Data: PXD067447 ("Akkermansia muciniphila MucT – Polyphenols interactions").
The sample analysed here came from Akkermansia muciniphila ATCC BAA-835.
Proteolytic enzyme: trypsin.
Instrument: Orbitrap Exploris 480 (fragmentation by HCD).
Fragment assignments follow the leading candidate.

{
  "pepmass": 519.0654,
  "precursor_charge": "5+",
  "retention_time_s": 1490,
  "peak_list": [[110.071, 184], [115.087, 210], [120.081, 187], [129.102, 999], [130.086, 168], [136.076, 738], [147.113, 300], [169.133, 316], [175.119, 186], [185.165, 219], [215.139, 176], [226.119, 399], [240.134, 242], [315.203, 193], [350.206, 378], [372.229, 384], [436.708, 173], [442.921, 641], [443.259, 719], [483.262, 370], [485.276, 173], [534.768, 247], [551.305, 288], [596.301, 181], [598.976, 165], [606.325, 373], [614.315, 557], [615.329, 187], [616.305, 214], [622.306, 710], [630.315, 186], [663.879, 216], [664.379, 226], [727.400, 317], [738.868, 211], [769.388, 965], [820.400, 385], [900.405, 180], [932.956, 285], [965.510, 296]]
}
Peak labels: 147.11 (y1 +K); 315.20 (y3 +PA); 443.26 (y5 +AG); 606.33 (y6 +Y); 769.39 (y7 +Y); 965.51 (y9 +PV); 483.26 (y9^2); 738.87 (y13^2); 820.40 (y14^2 +Y); 932.96 (y16^2 +PQ); 622.31 (y16^3); 614.32 (b6); 727.40 (b7 +L); 129.10 (y1-18); 130.09 (y1-17); 596.30 (b6-18); 215.14 (a2); 226.12 (internal PQ); 110.07 (imm H); 136.08 (imm Y)
Top hit: LEKGEGLPQYMKDHPVYYAGPAK
Probability: 99%
Molecular formula: C119H179N29O34S; Matched intensity: 63%; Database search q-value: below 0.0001; Protein: Fumarate hydratase class I (Amuc_2144, B2UPS4); Taxon: Akkermansia muciniphila; Observed mass: 2590.291 Da